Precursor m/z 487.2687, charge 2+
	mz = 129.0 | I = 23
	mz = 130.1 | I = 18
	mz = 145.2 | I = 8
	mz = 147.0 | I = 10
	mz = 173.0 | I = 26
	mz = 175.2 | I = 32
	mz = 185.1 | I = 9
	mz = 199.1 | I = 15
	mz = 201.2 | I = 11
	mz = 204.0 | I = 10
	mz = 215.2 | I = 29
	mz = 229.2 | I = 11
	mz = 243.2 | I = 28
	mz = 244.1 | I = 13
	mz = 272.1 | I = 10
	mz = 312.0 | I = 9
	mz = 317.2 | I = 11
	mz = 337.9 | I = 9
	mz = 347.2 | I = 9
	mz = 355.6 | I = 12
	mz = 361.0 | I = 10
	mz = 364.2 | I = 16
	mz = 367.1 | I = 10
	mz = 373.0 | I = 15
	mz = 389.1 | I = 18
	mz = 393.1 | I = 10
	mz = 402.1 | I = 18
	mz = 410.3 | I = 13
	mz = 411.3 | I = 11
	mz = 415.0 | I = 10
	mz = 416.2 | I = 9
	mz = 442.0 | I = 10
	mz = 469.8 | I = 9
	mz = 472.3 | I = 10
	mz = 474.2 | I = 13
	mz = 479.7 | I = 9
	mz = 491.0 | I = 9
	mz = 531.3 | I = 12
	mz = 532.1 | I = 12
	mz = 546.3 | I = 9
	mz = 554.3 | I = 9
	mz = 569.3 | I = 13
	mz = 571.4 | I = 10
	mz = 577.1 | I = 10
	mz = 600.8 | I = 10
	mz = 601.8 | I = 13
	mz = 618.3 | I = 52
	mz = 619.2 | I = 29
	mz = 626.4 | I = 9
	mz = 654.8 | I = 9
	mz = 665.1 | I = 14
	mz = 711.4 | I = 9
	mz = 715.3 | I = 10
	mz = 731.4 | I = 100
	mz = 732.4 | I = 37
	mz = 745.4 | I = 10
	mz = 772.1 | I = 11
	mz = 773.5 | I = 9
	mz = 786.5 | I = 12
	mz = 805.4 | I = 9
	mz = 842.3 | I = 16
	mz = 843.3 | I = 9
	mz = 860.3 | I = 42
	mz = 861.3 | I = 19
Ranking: unidentified

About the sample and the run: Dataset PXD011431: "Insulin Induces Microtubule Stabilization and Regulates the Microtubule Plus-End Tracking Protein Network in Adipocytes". Species in the dataset: Rattus norvegicus and Mus musculus. The fragment scans are low resolution (about ±0.5 m/z).